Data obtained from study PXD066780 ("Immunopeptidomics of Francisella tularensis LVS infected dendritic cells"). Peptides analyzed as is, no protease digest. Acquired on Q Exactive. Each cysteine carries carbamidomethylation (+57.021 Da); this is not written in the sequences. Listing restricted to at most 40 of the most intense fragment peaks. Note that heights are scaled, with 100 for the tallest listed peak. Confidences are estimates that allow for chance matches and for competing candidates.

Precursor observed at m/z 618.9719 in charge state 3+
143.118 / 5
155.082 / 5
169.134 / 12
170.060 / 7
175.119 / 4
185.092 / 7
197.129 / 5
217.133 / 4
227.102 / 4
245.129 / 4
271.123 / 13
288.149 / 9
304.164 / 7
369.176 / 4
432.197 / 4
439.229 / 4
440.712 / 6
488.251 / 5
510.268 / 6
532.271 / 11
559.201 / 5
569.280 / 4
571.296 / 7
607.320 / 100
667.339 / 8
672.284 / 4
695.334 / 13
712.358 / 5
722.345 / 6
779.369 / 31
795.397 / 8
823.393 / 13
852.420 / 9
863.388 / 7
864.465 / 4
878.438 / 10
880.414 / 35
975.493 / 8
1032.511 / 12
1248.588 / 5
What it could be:
1. MRPFYQGPVGDPATYR | 99%
Chemical formula: C84H123N23O23S
Precursor error: +3.0 ppm
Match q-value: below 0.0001
Protein: Matrix metalloproteinase-25 (Mmp25, Q3U435)
Protein positions: 305-320
Protein's organism: Mus musculus
Precursor neutral mass: 1853.894 Da
Fragment ions:
155.08  internal GP
169.13  internal PV-CO
175.12  y1
197.13  internal PV
217.13  internal PF-CO
245.13  internal PF
271.12  b2-NH3
288.15  b2
304.16  y5++
369.18  internal PVGD
432.20  b7-NH3++
439.23  y3
440.71  b7++
488.25  y9++
510.27  y4
532.27  b4
607.32  y5
667.34  a5
695.33  b5
722.35  y6
779.37  y7
795.40  a6
823.39  b6
852.42  a7
863.39  b7-NH3
878.44  y8
880.41  b7
975.49  y9
1032.51  y10
1248.59  b11